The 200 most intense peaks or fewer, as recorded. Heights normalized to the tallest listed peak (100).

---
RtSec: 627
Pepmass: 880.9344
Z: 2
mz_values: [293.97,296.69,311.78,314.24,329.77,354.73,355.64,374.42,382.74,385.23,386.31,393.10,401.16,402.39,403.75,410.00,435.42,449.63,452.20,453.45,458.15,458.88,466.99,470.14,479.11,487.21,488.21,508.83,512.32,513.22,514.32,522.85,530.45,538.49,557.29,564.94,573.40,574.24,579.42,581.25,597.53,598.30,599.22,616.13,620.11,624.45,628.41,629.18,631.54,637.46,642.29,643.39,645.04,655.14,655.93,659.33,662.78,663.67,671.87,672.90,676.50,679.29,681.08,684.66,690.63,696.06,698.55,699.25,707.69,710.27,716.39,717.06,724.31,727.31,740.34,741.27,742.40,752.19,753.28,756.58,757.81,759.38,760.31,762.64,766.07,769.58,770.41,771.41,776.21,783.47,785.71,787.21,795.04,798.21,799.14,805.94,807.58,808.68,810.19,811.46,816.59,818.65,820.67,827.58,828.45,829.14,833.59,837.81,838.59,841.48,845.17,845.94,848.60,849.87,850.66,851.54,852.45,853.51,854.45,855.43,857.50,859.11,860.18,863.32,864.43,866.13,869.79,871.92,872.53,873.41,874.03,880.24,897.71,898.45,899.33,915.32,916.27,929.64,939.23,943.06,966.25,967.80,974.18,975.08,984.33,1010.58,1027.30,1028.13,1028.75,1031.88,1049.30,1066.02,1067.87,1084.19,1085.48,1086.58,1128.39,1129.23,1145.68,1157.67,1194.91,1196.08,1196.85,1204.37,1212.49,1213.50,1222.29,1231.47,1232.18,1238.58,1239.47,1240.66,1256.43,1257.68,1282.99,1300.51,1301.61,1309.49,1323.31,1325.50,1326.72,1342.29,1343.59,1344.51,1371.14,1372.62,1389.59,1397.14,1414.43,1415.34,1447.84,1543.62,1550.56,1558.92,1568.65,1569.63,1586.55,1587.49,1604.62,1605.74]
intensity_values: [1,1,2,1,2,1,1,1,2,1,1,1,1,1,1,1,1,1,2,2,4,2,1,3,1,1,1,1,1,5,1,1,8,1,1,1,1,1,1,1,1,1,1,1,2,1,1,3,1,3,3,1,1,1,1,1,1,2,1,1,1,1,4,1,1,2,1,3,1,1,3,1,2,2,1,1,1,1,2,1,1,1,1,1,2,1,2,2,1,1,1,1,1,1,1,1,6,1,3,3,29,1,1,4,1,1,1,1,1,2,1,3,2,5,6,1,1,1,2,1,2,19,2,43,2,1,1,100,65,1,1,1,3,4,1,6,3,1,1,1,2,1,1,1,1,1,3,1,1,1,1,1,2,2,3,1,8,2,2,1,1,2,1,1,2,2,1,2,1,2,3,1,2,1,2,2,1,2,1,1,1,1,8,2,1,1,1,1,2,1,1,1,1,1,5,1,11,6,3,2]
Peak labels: y4 at 530.45; y7 +QQE at 915.32; y7++ at 458.15; y10++ +QTE at 637.46; y12++ +AS at 716.39; y14++ +TV at 816.59; b11 at 1231.47; b14 +QAR at 1586.55; y4-NH3 at 513.22; y5-NH3 at 642.29; y7-NH3 at 898.45; y8-NH3 at 1027.30; y9-NH3 at 1128.39; y10-NH3 at 1256.43; y11-NH3 at 1343.59; y12-NH3 at 1414.43; b5-H2O at 470.14; b7-H2O at 699.25; b10-NH3 at 1085.48; b14-H2O at 1568.65; precursor-H2O++ at 871.92; y4-NH3 isotope at 514.32; y5-NH3 isotope at 643.39; y7-NH3 isotope at 899.33; y7 isotope at 916.27; y8-NH3 isotope at 1028.13; b10-NH3 isotope at 1086.58; y9-NH3 isotope at 1129.23; y11-NH3 isotope at 1344.51; y12-NH3 isotope at 1415.34; b14-H2O isotope at 1569.63; b14 isotope at 1587.49
Best match: ETVASQTEQQEQARR
Assignment confidence: 99%
Modifications: none | Elemental formula: C69H117N25O29 | Monoisotopic mass: 1759.8449 Da | Backbone bonds with an ion: 6 of 14 | Protein match: Protein translocase subunit SecA (secA, A0A2T5IMH3) | Protein's organism: Trichococcus patagoniensis | Neutral mass: 1759.854 Da | Residues the ladder does not order: T2-V3, A4-S5, Q6-E8, Q9-E11, Q12-R14

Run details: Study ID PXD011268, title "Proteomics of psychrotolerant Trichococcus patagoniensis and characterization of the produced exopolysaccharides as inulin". Organism: Trichococcus patagoniensis. Experimental condition: strain: DSM 18806T; material: cells; treatment: growth at 0 °C; extract: French press lysate, in-gel tryptic digest; fraction: gel slice a. Protein cleavage by trypsin. The measurements used LTQ Orbitrap as the mass spectrometer and CID for fragmentation. Fragment tolerance: 0.5 m/z.